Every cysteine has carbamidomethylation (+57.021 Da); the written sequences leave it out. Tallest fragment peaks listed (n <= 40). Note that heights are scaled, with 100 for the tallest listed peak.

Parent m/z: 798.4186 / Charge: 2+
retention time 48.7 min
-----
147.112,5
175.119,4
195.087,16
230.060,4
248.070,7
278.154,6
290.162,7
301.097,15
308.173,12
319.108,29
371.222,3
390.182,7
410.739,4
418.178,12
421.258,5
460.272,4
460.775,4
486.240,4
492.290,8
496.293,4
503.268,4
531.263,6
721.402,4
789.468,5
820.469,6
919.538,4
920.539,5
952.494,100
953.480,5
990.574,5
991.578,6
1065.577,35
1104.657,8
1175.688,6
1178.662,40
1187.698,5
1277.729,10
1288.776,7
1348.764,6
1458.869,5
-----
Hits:
* CSAVLLPTTAYMLR, 90%
Mods: only the fixed ones
Formula: C70H118N18O20S2
Calculated mass: 1594.8211 Da
Precursor error: +1.0 ppm
Bond coverage: 6 of 13
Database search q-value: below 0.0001
Protein match: Probable imidazolonepropionase (Amdhd1, Q9DBA8)
Position in protein: 300-313
Taxon: Mus musculus
Residues the ladder does not order: C1-S2, P7-L13
Ion assignments:
175.119: y(1)
230.060: b(2)-H2O
248.070: b(2)
301.097: b(3)-H2O
319.108: b(3)
390.182: a(4)
418.178: b(4)
503.268: a(5)
531.263: b(5)
952.494: y(8)
1065.577: y(9)
1178.662: y(10)
1277.729: y(11)
1348.764: y(12)

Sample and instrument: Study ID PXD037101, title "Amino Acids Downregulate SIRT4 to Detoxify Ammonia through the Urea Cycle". Species sampled: Mus musculus. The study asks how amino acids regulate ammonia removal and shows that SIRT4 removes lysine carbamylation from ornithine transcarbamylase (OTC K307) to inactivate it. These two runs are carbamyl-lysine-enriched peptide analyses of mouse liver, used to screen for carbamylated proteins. Recorded for this sample: material: liver; extract: carbamyl-lysine peptide immunoenrichment. The proteins were cleaved with trypsin. The mass spectrometer used was Orbitrap Fusion Lumos, with HCD as the fragmentation method.